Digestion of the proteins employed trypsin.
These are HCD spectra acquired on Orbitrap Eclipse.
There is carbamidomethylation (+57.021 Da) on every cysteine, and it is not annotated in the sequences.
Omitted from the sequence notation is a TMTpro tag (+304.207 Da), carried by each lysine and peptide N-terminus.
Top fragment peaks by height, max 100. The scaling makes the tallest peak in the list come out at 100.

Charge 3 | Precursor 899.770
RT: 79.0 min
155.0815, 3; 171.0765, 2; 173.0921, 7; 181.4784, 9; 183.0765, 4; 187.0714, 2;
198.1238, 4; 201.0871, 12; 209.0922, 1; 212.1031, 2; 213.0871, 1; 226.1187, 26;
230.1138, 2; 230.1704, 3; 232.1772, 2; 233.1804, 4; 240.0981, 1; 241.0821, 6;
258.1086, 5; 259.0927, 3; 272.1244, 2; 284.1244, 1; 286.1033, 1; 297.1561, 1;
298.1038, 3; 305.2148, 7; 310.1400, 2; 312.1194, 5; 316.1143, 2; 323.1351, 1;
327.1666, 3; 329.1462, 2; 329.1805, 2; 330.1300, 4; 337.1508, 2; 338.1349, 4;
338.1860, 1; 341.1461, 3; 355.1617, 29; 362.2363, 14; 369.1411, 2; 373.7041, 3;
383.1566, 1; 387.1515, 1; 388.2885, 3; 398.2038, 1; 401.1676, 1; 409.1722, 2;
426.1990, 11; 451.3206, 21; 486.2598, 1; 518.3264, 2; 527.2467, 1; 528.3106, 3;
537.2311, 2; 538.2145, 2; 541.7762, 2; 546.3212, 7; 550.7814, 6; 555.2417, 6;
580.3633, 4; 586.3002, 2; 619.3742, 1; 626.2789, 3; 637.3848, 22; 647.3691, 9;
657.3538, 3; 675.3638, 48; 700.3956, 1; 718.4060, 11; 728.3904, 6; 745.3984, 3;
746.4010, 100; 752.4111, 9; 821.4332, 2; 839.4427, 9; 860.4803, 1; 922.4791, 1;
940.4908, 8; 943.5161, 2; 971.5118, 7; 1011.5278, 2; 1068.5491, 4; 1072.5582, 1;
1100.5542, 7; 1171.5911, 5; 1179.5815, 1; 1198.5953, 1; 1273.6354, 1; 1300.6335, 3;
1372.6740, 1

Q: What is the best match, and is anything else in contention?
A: GPSEAPQEAEAEEGATSDGEK [very high]

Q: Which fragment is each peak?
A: int. AT-H2O = 155.0815, int. AT = 173.0921, int. EA-H2O = 183.0765, int. EG = 187.0714, int. PQ-CO = 198.1238, int. EA = 201.0871, int. GAT-H2O = 212.1031, int. PQ = 226.1187, int. GAT = 230.1138, int. QE-H2O = 240.0981, int. EE-H2O = 241.0821, int. QE = 258.1086, int. EE = 259.0927, int. AEA = 272.1244, int. APQ = 297.1561, int. EEG-H2O = 298.1038, cleaved tag = 305.2148, int. EAE-H2O = 312.1194, int. EEG = 316.1143, int. QEA = 329.1462, int. EAE = 330.1300, int. PQE-H2O = 337.1508, int. PQE = 355.1617, b1 = 362.2363, int. AEEG = 387.1515, int. EAEA = 401.1676, int. EAPQ = 426.1990, y1 = 451.3206, a3 = 518.3264, b3-H2O = 528.3106, b3 = 546.3212, int. PQEAE = 555.2417, y2 = 580.3633, y3-H2O = 619.3742, int. PQEAEA = 626.2789, y3 = 637.3848, a4 = 647.3691, b4-H2O = 657.3538, b4 = 675.3638, a5 = 718.4060, b5-H2O = 728.3904, b5 = 746.4010, y4 = 752.4111, y5-H2O = 821.4332, y5 = 839.4427, y6-H2O = 922.4791, y6 = 940.4908, a7 = 943.5161, b7 = 971.5118, y7 = 1011.5278, y8 = 1068.5491, a8 = 1072.5582, b8 = 1100.5542, b9 = 1171.5911, y9-H2O = 1179.5815, b10 = 1300.6335